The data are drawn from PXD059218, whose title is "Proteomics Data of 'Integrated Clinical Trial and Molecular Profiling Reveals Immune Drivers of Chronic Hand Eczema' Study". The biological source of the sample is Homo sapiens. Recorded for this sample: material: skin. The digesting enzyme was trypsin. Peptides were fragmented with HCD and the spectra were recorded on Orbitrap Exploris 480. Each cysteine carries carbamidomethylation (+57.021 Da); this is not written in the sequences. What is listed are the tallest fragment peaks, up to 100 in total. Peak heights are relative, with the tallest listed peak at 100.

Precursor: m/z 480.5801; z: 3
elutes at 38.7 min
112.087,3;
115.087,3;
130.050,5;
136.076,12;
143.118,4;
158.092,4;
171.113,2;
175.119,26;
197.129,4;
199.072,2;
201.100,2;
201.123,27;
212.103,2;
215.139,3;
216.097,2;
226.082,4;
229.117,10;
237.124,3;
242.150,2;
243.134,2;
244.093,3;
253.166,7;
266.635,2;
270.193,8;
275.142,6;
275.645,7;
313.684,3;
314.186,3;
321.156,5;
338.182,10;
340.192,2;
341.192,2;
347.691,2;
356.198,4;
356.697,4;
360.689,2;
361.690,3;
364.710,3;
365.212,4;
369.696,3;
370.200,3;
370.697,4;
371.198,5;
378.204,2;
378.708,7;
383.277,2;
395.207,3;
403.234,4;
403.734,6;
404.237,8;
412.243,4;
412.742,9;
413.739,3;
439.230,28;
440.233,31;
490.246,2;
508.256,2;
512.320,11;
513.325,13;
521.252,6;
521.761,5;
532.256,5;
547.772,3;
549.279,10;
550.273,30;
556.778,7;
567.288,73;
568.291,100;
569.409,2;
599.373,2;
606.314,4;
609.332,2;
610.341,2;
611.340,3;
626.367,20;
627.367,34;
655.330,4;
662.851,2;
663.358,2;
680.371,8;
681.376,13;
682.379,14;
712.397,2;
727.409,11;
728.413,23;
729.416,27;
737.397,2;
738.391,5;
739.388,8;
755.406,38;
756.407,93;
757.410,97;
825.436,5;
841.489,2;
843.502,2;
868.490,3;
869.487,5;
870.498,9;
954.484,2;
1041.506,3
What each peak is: 371.198 is y3 | 508.256 is y4 | 655.330 is y5 | 825.436 is y7 | 954.484 is y8 | 1041.506 is y9 | 521.252 is y9^2+ | 556.778 is y10^2+ | 606.314 is y11^2+ | 662.851 is y12^2+ | 229.117 is b2 | 490.246 is y4-H2O | 547.772 is y10-H2O^2+ | 201.123 is a2 | 663.358 is y12^2+ isotope
Candidate: DLVASEGLFHSHK
Est. probability: 90%
Not ruled out: nothing close
Mods: none | Formula: C64H98N18O20 | Precursor mass error: -1.4 ppm | Matched intensity: 8% | Bonds covered: 9 of 12 | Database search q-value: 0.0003 | Source protein: Spectrin alpha chain, erythrocytic 1 (SPTA1, P02549) | Protein positions: 295-307 | Taxon: Homo sapiens | Precursor neutral mass: 1438.718 Da